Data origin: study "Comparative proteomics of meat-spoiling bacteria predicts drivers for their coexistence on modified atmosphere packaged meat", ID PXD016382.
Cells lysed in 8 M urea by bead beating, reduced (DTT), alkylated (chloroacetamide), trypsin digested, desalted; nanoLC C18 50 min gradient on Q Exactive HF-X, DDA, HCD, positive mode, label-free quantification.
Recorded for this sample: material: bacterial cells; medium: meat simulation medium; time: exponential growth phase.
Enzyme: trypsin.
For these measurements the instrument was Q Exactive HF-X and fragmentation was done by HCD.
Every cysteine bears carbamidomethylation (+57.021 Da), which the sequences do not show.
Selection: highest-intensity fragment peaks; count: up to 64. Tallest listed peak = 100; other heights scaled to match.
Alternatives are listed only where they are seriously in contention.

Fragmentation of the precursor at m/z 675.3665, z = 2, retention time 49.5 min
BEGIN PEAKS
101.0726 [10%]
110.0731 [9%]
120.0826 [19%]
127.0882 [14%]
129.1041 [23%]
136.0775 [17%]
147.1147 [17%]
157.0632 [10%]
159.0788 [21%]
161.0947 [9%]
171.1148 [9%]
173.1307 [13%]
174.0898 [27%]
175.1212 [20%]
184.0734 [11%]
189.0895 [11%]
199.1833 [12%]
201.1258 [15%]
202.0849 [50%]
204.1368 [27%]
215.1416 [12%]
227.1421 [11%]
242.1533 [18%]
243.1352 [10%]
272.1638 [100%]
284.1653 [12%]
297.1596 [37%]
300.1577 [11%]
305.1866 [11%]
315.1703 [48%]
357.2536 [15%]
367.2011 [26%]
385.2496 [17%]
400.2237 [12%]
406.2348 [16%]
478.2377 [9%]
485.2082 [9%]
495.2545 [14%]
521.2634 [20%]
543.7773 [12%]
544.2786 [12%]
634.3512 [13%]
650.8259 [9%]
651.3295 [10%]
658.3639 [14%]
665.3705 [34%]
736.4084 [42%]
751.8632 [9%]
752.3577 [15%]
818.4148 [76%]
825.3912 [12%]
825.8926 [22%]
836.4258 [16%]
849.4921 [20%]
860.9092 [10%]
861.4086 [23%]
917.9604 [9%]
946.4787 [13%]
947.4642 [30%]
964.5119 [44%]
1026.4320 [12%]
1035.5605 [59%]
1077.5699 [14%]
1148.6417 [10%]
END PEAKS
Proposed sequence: NSIADIAGLQYGK (prob. 0.99)
Mods: none | Formula: C59H96N16O20 | Explained intensity: 46% | Bonds covered: 8 of 12 | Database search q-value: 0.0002 | Neutral mass: 1348.718 Da | Order not shown by the fragments: N1-S2, A4-D5, G8-Q10
Fragment matches: 147.11: y1, 204.14: y2, 367.20: y3, 665.37: y6, 736.41: y7, 849.49: y8, 1035.56: y10, 1148.64: y11, 202.08: b2, 315.17: b3, 129.10: y1-H2O, 478.24: y4-NH3, 184.07: b2-H2O, 297.16: b3-H2O, 174.09: a2, 242.15: int(IAG), 272.16: int(SIA), 300.16: int(IAD), 101.07: imm Q, 136.08: imm Y